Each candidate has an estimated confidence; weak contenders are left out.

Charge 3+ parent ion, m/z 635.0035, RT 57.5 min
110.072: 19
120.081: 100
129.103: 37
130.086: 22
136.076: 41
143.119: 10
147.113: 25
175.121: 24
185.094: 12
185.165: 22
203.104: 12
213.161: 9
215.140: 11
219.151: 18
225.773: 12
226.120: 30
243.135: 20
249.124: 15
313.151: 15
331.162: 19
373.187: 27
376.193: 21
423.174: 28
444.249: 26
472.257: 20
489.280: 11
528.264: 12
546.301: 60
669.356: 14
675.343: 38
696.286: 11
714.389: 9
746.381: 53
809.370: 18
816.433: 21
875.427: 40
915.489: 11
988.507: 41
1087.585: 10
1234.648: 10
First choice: TTQIPQFVLEAEGLSNR
Estimated confidence: very strong, 99%
Runners-up: nothing close
PTMs: none
Formula: C83H135N23O28
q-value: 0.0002
Precursor neutral mass: 1901.989 Da
Order not fixed by the main ion series: P5-Q6, S15-N16
Fragment annotation: {"imm. F": 120.081, "y1": 175.121, "b2-H2O": 185.094, "VL-CO internal": 185.165, "b2": 203.104, "VL internal": 213.161, "LE-CO internal": 215.140, "PQ internal": 226.120, "LE internal": 243.135, "b3-H2O": 313.151, "b3": 331.162, "PQF internal": 373.187, "y3": 376.193, "b4": 444.249, "y4-NH3": 472.257, "y4": 489.280, "y5": 546.301, "b6": 669.356, "y6": 675.343, "PQFVLE internal": 714.389, "y7": 746.381, "b7": 816.433, "y8": 875.427, "b8": 915.489, "y9": 988.507, "y10": 1087.585, "y11": 1234.648}

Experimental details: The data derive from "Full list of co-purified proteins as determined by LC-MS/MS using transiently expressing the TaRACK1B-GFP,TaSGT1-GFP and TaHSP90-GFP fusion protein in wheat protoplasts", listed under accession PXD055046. The sample material stems from Triticum aestivum. Sample details: material: protoplasts; genotype: transient expression of TaSGT1-GFP; treatment: bait TaSGT1-GFP; time: 16 h after transfection; extract: immunoprecipitation eluate. For digestion, trypsin was used. Tandem mass spectra were obtained by HCD.